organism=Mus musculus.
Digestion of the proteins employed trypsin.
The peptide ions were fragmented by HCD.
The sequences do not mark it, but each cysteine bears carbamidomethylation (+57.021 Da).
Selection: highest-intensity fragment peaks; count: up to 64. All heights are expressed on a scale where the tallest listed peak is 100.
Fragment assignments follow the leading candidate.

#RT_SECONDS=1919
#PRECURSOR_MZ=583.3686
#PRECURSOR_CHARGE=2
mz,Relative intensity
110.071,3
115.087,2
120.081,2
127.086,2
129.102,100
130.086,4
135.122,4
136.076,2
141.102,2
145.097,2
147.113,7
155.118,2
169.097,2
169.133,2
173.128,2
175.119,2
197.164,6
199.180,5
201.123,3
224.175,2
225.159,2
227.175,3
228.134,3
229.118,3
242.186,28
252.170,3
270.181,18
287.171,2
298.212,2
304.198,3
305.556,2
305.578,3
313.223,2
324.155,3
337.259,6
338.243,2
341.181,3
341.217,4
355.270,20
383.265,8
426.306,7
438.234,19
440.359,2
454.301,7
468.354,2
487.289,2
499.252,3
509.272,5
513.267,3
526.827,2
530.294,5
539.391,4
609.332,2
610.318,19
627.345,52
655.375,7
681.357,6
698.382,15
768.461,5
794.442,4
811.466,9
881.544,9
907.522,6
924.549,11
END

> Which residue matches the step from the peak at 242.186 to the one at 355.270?
Observed difference: 113.084. Matching residue: leucine or isoleucine (L/I). Residue mass: 113.084.

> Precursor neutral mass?
1164.723 Da, the result of (m/z minus 1.00728) times 2.

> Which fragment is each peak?
147.113  y1
304.198  y2
530.294  y4
627.345  y5
698.382  y6
811.466  y7
924.549  y8
526.827  y9 2+
242.186  b2
355.270  b3
468.354  b4
539.391  b5
129.102  y1-H2O
130.086  y1-NH3
287.171  y2-NH3
513.267  y4-NH3
609.332  y5-H2O
610.318  y5-NH3
681.357  y6-NH3
341.181  y6-NH3 2+
794.442  y7-NH3
907.522  y8-NH3
224.175  b2-H2O
225.159  b2-NH3
337.259  b3-H2O
338.243  b3-NH3
440.359  a4
141.102  int(AP-CO)
169.097  int(AP)
199.180  int(II-CO)
227.175  int(II)
298.212  int(IIA)
324.155  int(PPE)
426.306  int(KIIA)

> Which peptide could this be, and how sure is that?
IKIIAPPER(+0.98)K
ID confidence: good, 90%

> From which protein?
Actin, cytoplasmic 2 (Actg1, P63260), residues 327 to 336; the same sequence is also encoded elsewhere (other genes: 6).

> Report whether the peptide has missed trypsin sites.
Cleavage was missed after K2, for a total of 1.

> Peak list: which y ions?
y1, y2, y4, y5, y6, y7, y8 and y9.